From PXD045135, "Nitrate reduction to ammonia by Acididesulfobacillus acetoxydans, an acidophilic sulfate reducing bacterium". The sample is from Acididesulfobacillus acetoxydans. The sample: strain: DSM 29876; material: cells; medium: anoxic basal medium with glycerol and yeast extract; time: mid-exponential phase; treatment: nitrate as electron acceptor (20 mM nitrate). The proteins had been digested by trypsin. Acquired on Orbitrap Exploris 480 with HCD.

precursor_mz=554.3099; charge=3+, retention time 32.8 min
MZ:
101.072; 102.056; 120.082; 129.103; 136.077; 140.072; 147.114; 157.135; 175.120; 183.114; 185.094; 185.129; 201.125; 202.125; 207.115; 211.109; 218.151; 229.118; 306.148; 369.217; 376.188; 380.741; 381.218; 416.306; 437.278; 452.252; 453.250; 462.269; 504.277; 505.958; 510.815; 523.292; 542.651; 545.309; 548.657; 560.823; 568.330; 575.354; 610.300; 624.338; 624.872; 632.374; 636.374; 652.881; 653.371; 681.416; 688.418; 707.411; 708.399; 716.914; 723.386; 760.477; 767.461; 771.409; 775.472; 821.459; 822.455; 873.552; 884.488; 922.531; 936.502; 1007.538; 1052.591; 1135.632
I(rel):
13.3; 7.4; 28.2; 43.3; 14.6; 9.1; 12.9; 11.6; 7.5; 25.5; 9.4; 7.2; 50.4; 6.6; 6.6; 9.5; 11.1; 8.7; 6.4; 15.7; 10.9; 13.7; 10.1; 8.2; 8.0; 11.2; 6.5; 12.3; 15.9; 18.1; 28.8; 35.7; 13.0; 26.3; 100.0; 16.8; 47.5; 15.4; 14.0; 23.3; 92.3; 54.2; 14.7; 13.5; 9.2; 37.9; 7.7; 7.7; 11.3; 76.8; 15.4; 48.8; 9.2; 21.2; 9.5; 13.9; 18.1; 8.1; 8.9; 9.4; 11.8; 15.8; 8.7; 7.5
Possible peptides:
#1 EVGADRIVNAIAAYAK, probability 0.99
Modifications: none | Molecular formula: C73H121N21O23 | Theoretical neutral mass: 1659.8944 Da | Precursor mass error: +8.1 ppm | Bond coverage: 10 of 15 | Protein match: Type III pantothenate kinase (coaX, A0A8S0WLA8) | Position in protein: 105-120 | Organism: Acididesulfobacillus acetoxydans | Neutral mass: 1659.908 Da
Fragment ions: 102.056 -> a1 | 129.103 -> y1-H2O | 136.077 -> imm(Y) | 147.114 -> y1 | 201.125 -> a2 | 211.109 -> b2-H2O | 218.151 -> y2 | 229.118 -> b2 | 306.148 -> b6-NH3 2+ | 381.218 -> y3 | 452.252 -> y4 | 504.277 -> b10-H2O 2+ | 523.292 -> y5 | 610.300 -> b6-H2O | 636.374 -> y6 | 652.881 -> y12 2+ | 707.411 -> y7 | 708.399 -> y14-NH3 2+ | 716.914 -> y14 2+ | 723.386 -> b7-H2O | 821.459 -> y8 | 822.455 -> b8-H2O | 936.502 -> b9-H2O | 1007.538 -> b10-H2O